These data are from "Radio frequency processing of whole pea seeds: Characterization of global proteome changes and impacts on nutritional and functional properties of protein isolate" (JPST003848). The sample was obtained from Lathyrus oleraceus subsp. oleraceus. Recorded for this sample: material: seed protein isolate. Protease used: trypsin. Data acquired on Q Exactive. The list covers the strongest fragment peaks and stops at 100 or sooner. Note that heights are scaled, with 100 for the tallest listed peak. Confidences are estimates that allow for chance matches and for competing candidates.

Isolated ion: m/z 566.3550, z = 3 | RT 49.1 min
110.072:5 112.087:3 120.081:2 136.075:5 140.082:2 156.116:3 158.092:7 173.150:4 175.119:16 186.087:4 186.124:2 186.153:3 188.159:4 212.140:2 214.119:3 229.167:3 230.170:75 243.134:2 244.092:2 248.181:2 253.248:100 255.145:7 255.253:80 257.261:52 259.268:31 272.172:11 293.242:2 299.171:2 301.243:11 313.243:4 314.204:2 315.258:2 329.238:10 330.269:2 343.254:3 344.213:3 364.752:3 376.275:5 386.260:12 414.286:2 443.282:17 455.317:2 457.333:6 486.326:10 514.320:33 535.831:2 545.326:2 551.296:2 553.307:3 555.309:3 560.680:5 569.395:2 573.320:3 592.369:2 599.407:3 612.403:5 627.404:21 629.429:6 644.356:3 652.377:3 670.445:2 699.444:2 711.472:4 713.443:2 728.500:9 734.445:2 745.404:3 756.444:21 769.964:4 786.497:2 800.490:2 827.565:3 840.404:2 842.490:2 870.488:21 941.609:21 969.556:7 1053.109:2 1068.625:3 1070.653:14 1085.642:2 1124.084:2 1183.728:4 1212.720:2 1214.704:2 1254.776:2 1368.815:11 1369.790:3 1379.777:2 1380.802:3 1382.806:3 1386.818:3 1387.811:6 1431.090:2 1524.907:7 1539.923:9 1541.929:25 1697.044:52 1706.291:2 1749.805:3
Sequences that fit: {"[TMT6plex]-VNALENVVK[TMT6plex]PR": "near certain"}
Modified residues: a TMT 6/10/11-plex tag on the N-terminus and a TMT 6/10/11-plex tag on K9 | Mass error: +1.8 ppm | Explained intensity: 48% | Bonds covered: 10 of 10 | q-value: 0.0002 | Protein match: V-type proton ATPase subunit D (KIW84_076948, A0A9D4W156) | Location: 218-228 | Organism: Pisum sativum
Peak identities: 230.170 (tag ion), 1697.044 (precursor), 514.320 (b3), 870.488 (b6), 627.404 (b4), 756.444 (b5), 941.609 (y6), 443.282 (b2), 175.119 (y1), 1070.653 (y7), 1368.815 (y10), 272.172 (y2), 301.243 (a1), 329.238 (b1), 486.326 (a3), 728.500 (y4), 158.092 (y1-17), 255.145 (y2-17), 969.556 (b7), 629.429 (y3), 612.403 (y3-17), 560.680 (precursor-17^3), 1183.728 (y8), 711.472 (y4-17), 1068.625 (b8), 827.565 (y5), 599.407 (a4), 364.752 (y4^2), 112.087 (immonium R-17), 842.490 (a6), 299.171 (internal NAL), 1254.776 (y9), 592.369 (y8^2), 670.445 (internal NVVK[TMT6plex]), 414.286 (y5^2), 713.443 (b9^2), 535.831 (y7^2)